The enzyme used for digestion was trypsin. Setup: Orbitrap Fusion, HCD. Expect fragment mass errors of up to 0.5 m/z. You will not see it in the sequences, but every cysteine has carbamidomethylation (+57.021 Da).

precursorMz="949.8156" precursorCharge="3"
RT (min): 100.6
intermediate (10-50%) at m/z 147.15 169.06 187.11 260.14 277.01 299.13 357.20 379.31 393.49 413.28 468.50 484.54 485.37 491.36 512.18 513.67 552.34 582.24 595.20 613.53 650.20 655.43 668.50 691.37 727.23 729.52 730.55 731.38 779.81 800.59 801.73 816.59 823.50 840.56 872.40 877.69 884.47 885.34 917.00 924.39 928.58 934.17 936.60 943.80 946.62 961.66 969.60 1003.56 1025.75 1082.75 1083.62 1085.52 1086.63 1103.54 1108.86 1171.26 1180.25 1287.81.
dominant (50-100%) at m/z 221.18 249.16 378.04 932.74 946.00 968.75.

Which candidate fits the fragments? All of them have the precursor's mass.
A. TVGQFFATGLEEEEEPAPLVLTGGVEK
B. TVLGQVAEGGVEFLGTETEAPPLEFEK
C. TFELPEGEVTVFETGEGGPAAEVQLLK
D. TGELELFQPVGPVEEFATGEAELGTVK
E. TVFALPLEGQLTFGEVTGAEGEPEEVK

C, TFELPEGEVTVFETGEGGPAAEVQLLK. Matched b and y ions stand at 5 for A, 6 for B, 15 for C, 4 for D and 3 for E.

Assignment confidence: confident, 99%
Peak annotations: {"y1": 147.15, "y3++": 187.11, "a2": 221.18, "b2": 249.16, "y2": 260.14, "b3": 378.04, "b4": 491.36, "y6": 729.52, "y7": 800.59, "y16++": 823.50, "y9": 968.75, "y9 13C": 969.60, "y10": 1025.75, "y11": 1082.75, "b10-H2O": 1085.52, "b10": 1103.54}